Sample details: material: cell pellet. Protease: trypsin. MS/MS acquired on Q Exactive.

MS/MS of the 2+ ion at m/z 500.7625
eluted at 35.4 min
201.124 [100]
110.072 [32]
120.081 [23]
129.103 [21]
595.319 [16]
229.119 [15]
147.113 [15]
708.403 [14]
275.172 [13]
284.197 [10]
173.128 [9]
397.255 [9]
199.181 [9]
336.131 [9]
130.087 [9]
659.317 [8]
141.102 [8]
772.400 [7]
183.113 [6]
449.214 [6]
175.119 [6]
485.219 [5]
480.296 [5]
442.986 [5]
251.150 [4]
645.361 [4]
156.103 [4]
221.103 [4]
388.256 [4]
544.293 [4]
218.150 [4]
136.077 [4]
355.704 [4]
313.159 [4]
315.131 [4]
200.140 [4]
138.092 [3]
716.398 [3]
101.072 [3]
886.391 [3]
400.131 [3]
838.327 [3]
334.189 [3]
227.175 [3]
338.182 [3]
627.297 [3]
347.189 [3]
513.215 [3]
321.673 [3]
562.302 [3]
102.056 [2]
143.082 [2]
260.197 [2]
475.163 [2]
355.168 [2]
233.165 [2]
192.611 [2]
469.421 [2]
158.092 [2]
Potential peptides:
1) DLIDM[Oxidation]HLK (prob. 0.99)
Elemental formula: C43H73N11O14S | Error: +4.5 ppm | Matched intensity: 60% | Backbone bonds with an ion: 6 of 7 | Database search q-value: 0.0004 | Protein: Class B acid phosphatase (aphA, A0A0B7GUH3)
Fragment assignments: [(201.124, "a2"), (110.072, "Imm-H"), (129.103, "y1-H2O"), (595.319, "y5-CH4SO"), (229.119, "b2"), (147.113, "y1"), (708.403, "y6-CH4SO"), (397.255, "y3"), (199.181, "LI-CO internal"), (130.087, "y1-NH3"), (659.317, "y5"), (772.400, "y6"), (480.296, "y4-CH4SO"), (251.150, "HL internal"), (544.293, "y4"), (400.131, "DM[Oxidation]H internal"), (227.175, "LI internal"), (513.215, "IDM[Oxidation]H internal"), (260.197, "y2")]